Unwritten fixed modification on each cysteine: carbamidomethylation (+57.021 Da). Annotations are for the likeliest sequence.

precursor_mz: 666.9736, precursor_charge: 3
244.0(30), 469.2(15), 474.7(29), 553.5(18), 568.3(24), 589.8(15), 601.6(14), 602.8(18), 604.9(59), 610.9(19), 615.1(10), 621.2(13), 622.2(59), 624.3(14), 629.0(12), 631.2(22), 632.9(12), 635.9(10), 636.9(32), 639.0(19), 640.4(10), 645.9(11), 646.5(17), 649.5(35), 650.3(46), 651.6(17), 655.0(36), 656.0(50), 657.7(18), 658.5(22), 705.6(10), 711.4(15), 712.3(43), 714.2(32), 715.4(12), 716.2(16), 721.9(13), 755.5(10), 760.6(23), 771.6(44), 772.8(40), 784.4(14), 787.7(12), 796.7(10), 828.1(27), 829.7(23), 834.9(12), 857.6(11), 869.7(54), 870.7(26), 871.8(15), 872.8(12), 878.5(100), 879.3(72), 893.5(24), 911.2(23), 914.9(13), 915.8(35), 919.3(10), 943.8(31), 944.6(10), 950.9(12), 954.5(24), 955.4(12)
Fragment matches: 244.0 [y2]; 714.2 [y11 2+]; 771.6 [y12 2+]; 828.1 [y13 2+]; 914.9 [y15 2+]; 943.8 [y16 2+]; 755.5 [b13 2+]; 878.5 [b15 2+]
Leading candidate: LGSSLDWDRACFTMDPK (prob. 0.99)
Formula: C86H131N23O28S2; Calculated mass: 1997.8975 Da; Precursor error: +0.7 ppm; From protein: Valine--tRNA ligase (Vars1, Q9Z1Q9); Position in protein: 433-449; Protein's organism: Mus musculus; Observed mass: 1997.899 Da

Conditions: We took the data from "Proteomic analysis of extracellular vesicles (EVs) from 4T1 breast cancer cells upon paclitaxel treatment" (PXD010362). The sample was sourced from Mus musculus. The sample: strain: 4T1; material: extracellular vesicles; treatment: paclitaxel; time: 72 h; medium: EV-depleted medium with 5% FBS. Data were collected on LTQ Orbitrap Elite. MS2 resolution: low (0.5 m/z tolerance).